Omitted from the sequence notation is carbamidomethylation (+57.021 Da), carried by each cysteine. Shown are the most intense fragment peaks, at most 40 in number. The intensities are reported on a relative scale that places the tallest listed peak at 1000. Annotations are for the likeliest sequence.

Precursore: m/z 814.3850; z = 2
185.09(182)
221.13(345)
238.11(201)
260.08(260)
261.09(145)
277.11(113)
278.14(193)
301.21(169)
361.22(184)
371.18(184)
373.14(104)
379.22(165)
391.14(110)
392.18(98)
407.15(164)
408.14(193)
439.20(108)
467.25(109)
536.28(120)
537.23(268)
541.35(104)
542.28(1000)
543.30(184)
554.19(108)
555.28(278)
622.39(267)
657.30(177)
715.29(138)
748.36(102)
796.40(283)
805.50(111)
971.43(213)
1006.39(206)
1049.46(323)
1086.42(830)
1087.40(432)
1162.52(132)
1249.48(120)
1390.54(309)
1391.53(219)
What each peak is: no assignments
Putative peptide: unknown

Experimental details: Material from Homo sapiens was analysed. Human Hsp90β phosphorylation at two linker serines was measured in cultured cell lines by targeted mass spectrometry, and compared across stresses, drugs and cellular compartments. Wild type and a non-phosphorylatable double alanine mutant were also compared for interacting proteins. What were the spectra measured on? Orbitrap Fusion. Fragment tolerance: 0.5 m/z.